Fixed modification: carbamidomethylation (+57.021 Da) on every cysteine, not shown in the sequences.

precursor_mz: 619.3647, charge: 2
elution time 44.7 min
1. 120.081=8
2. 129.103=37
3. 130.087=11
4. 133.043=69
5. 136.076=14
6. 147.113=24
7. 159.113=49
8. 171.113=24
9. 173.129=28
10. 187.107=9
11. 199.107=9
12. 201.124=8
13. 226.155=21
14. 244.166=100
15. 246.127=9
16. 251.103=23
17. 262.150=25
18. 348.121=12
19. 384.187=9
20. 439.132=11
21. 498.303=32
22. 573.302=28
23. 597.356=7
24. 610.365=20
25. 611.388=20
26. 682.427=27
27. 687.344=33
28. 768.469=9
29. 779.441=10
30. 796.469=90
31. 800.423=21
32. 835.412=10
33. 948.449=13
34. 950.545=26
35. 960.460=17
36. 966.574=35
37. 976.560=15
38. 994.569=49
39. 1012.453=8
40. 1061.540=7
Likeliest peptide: RLIDIANPTPK
Assignment confidence: 99%
Other possibilities: none found
Calculated mass: 1236.7190 Da
Backbone bonds with an ion: 6 of 10
Source protein: Small ribosomal subunit protein uS10 (rpsJ, Q18CF6)
Protein positions: 73-83
Species: Clostridioides difficile
Stretches of unproven order: R1-D4, P8-T9
Fragment matches:
129.10: y1-18
130.09: y1-17
147.11: y1
171.11: int. PT-28
199.11: int. PT
226.16: y2-18
244.17: y2
384.19: int. ANPT
498.30: b4
610.37: precursor-18^2
611.39: b5
682.43: b6
768.47: a7
779.44: b7-17
796.47: b7
966.57: a9
976.56: b9-18
994.57: b9

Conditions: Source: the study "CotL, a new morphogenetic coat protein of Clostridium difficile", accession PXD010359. The sample was prepared from Clostridioides difficile 630. Sample details: strain: 630; material: spores; extract: total spore proteins, urea 8 M. Protease: trypsin. MS2 spectra: HCD, acquired on Q Exactive HF.